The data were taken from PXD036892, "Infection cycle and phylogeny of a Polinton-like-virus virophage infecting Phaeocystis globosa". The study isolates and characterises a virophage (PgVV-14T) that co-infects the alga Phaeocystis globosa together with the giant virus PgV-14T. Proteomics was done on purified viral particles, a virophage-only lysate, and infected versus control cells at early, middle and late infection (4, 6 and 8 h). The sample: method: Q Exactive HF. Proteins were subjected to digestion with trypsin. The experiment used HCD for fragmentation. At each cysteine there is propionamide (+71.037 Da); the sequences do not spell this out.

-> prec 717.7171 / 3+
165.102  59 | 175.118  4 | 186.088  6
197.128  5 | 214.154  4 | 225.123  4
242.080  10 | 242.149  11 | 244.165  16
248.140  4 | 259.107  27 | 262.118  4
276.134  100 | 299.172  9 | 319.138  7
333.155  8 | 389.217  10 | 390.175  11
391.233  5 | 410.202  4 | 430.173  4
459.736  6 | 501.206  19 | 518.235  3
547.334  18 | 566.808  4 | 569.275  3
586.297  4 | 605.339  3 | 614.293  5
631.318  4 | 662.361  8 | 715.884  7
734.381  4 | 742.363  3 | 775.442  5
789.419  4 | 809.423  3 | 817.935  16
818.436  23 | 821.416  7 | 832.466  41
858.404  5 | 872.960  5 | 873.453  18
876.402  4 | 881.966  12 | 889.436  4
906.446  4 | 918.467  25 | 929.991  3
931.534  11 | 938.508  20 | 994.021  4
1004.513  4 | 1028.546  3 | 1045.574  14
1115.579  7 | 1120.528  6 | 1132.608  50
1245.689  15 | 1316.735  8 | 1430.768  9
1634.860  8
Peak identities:
int(QG)	186.088
int(QI-CO)	214.154
int(QI)	242.149
y2	244.165
a2	248.140
b2-NH3	259.107
int(FN)	262.118
b2	276.134
int(IQG)	299.172
int(GFN)	319.138
int(QGF)	333.155
b3	389.217
int(GFNA)	390.175
y3	391.233
y4	547.334
y10++	566.808
y5	662.361
y13++	715.884
y6	775.442
y14++	789.419
y15-NH3++	809.423
y15++	817.935
y15++ iso1	818.436
y7	832.466
y16-H2O++	872.960
y16-NH3++	873.453
y16++	881.966
b8	906.446
y17-NH3++	929.991
y8	931.534
y17++	938.508
b18-H2O++	994.021
y9-NH3	1028.546
y9	1045.574
y10-NH3	1115.579
y10	1132.608
y11	1245.689
y12	1316.735
y13	1430.768
y15	1634.860
Peptide: FQIQGFNAISNVGLDRFPK
How sure: confident
Mods: none | Molecular formula: C99H151N27O27 | Theoretical neutral mass: 2150.1273 Da | Matched intensity: 73% | Backbone bonds with an ion: 16 of 18 | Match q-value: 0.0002 | Protein match: Uncharacterized protein (PANT1444_LOCUS9811, A0A7S0EKA1) | Observed mass: 2150.129 Da